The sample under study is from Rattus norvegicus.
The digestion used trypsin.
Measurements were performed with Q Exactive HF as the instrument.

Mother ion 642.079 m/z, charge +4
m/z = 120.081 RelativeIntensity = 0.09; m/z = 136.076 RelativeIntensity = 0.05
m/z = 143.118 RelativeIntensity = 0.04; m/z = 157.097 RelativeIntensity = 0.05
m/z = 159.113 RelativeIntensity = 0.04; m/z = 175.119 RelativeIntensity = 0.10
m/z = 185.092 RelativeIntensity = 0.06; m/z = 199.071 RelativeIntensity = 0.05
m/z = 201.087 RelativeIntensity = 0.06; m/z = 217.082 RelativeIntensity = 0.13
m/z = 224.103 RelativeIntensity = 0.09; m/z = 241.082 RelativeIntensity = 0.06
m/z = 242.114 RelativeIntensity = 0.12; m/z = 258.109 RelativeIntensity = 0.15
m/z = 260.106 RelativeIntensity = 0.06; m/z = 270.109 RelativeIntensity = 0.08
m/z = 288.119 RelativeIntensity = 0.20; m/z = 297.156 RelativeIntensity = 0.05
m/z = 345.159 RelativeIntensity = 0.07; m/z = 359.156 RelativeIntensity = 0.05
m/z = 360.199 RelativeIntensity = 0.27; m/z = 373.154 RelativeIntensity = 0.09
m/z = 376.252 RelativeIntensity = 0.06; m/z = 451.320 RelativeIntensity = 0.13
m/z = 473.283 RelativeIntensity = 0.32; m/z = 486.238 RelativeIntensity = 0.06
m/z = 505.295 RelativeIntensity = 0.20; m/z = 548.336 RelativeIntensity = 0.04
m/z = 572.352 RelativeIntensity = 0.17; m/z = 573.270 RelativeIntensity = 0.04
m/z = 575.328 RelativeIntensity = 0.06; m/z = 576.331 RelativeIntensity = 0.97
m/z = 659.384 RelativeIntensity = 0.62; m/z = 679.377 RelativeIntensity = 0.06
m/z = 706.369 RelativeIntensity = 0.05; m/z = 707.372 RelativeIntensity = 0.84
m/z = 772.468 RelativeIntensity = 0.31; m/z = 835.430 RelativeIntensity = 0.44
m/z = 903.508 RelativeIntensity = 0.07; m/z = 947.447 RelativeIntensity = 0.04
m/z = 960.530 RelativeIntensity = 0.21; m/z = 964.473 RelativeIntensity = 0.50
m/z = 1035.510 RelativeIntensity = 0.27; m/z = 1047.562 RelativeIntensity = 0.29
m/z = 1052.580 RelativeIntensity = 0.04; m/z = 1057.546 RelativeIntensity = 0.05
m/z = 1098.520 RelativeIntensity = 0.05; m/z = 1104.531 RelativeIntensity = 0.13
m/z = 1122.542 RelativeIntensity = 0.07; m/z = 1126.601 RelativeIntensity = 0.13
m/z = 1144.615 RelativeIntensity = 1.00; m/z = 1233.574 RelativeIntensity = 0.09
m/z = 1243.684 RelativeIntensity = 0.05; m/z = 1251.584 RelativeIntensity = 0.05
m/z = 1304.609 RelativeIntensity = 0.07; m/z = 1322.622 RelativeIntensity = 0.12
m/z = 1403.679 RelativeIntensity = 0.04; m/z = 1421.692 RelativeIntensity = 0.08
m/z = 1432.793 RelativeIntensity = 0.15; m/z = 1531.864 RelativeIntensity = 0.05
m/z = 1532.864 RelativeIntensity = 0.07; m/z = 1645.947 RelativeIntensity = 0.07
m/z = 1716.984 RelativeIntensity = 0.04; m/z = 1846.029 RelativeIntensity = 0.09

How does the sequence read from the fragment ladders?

The uncharged mass of the precursor at m/z 642.079 (4+) is 2564.287 Da.

y ladder (C-terminus first), start = water + proton (19.018):
y1 175.119: +156.101 = R
y3 360.199: +185.080 = a gap that may be A + N, or G + Q (this step gives no order)
y4 473.283: +113.084 = L/I
y5 572.352: +99.069 = V
y6 659.384: +87.032 = S
y7 772.468: +113.084 = L/I
y8 903.508: +131.040 = M
y9 960.530: +57.022 = G
y10 1047.562: +87.032 = S
y11 1144.615: +97.053 = P
y12 1243.684: +99.069 = V
Gap between the last y ion and the whole peptide (MH+): 1321.61 = a stretch of undetermined residues

b series from the N-terminal end, starting value H+ (1.007):
b1 376.252: +375.245 = A with the terminal +304.21
b2 505.295: +129.043 = E
b3 576.331: +71.036 = A
b4 707.372: +131.041 = M
b5 835.430: +128.058 = Q
b6 964.473: +129.043 = E
b7 1035.510: +71.037 = A
b8 1122.542: +87.032 = S
b9 1251.584: +129.042 = E
b10 1322.622: +71.038 = A
b11 1421.692: +99.070 = V

Combined: [TMTpro]-AEAMQEASEAVPSGMLSVL{185.080}R. These steps give only the mass of each gap. Any L could be I.

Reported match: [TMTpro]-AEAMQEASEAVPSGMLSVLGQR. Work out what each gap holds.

- GQ: calculated 185.080, observed 185.080
Total: 2564.290 Da calculated, 2564.287 Da from the precursor.

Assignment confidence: very high, 99%
Matched peaks: 157.097: internal-PS-CO, 175.119: y(1)+, 185.092: internal-PS, 199.071: internal-SE-H2O, 201.087: internal-EA, 217.082: internal-SE, 224.103: internal-PSG-H2O, 242.114: internal-PSG, 258.109: internal-QE, 260.106: internal-MQ, 270.109: internal-EAS-H2O, 288.119: internal-EAS, 359.156: internal-ASEA, 360.199: y(3)+, 373.154: internal-PSGM, 376.252: b(1)+, 473.283: y(4)+, 486.238: internal-PSGML, 505.295: b(2)+, 548.336: a(3)+, 572.352: y(5)+, 573.270: internal-PSGMLS, 576.331: b(3)+, 659.384: y(6)+, 679.377: a(4)+, 707.372: b(4)+, 772.468: y(7)+, 835.430: b(5)+, 903.508: y(8)+, 947.447: b(6)-NH3+, 960.530: y(9)+, 964.473: b(6)+, 1035.510: b(7)+, 1047.562: y(10)+, 1104.531: b(8)-H2O+, 1122.542: b(8)+, 1126.601: y(11)-H2O+, 1144.615: y(11)+, 1233.574: b(9)-H2O+, 1243.684: y(12)+, 1251.584: b(9)+, 1304.609: b(10)-H2O+, 1322.622: b(10)+, 1403.679: b(11)-H2O+, 1421.692: b(11)+